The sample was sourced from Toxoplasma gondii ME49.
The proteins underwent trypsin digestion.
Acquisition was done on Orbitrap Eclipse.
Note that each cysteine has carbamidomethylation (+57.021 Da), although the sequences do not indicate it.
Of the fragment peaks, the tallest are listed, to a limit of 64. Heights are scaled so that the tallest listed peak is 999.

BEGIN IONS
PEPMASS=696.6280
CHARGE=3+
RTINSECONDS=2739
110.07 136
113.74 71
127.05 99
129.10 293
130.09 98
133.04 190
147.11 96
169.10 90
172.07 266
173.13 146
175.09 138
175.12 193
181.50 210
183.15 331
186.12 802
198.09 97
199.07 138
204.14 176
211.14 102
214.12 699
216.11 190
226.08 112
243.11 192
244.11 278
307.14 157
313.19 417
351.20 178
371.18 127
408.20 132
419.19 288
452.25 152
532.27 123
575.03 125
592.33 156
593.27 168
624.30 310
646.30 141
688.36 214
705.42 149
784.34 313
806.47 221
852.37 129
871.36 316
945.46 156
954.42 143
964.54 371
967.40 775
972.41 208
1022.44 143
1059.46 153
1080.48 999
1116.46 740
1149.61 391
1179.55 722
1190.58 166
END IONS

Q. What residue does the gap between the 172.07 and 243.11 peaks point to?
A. The residue matching the gap of 71.04 is alanine (A), residue mass 71.04.

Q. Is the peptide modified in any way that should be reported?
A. The answer is no.

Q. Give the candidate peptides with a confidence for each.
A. GNAETECPIGSTSCGDTFGK
Confidence: 99%
Also possible: nothing close

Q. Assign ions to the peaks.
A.
- 147.11: y1 +K
- 204.14: y2 +G
- 351.20: y3 +F
- 452.25: y4 +T
- 624.30: y6 +GD
- 784.34: y7 +C
- 871.36: y8 +S
- 172.07: b2 +GN
- 243.11: b3 +A
- 972.41: b9
- 1116.46: b11 +GS
- 129.10: y1-H2O
- 130.09: y1-NH3
- 186.12: y2-H2O
- 226.08: b3-NH3
- 133.04: imm(C(cam))

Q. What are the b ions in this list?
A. b2, b3, b9 and b11.

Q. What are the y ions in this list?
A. y1, y2, y3, y4, y6, y7 and y8.

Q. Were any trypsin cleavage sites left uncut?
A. No missed sites.

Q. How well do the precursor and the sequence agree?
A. +2.4 ppm, based on a calculated m/z of 696.6263.